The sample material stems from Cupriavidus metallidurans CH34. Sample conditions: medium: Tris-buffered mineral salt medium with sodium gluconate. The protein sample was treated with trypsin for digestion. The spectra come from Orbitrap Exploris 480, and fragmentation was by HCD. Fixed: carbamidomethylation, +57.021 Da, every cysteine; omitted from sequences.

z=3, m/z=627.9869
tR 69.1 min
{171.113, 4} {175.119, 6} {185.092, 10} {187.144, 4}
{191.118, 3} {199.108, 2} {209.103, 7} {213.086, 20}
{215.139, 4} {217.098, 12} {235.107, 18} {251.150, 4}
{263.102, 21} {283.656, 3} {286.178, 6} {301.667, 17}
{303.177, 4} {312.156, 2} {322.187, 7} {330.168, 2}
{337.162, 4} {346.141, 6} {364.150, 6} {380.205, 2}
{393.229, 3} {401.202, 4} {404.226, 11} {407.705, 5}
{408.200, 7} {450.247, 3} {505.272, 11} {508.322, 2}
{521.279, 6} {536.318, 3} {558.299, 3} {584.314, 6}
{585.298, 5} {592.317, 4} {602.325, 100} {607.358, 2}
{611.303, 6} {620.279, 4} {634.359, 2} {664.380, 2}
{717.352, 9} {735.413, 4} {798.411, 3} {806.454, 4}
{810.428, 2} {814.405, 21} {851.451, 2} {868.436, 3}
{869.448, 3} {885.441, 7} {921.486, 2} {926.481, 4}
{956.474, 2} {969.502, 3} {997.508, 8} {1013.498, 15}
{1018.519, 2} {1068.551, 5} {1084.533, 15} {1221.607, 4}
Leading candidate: FDTLALHAGAAPDPTTGAR
ID confidence: 99%
Competing matches: none close
Formula: C82H128N24O27; Calculated monoisotopic mass: 1880.9381 Da; Matched intensity: 83%; From protein: O-Acetylhomoserine sulfhydrylase (metY, Q1LPA6); Organism: Cupriavidus metallidurans; Precursor neutral mass: 1880.939 Da; Residues the ladder does not order: F1-D2, L4-L6, G17-A18
Annotation: y6 602.325, y8 814.405, b2 263.102, internal PD 213.086, a2 235.107, y6^2 301.667, y11 1013.498, y12 1084.533, y4 404.226, y5 505.272, internal PD-CO 185.092, y7 717.352, b10 997.508, y9 885.441, internal HA 209.103, internal ALH 322.187, y6-H2O 584.314, y1 175.119, y13^2 611.303, b3 364.150, internal TLA 286.178, b3-H2O 346.141, b11 1068.551, y8^2 407.705, y6-NH3 585.298, y13 1221.607, b9 926.481, internal TL 215.139, internal TL-CO 187.144, internal LH 251.150, internal HAGA 337.162, y3 303.177, internal DTLA 401.202, internal PT-CO 171.113, b7 798.411, b8 869.448, internal DTL-H2O 312.156, internal PT 199.108, y10 956.474, internal DTL 330.168, y17^2 810.428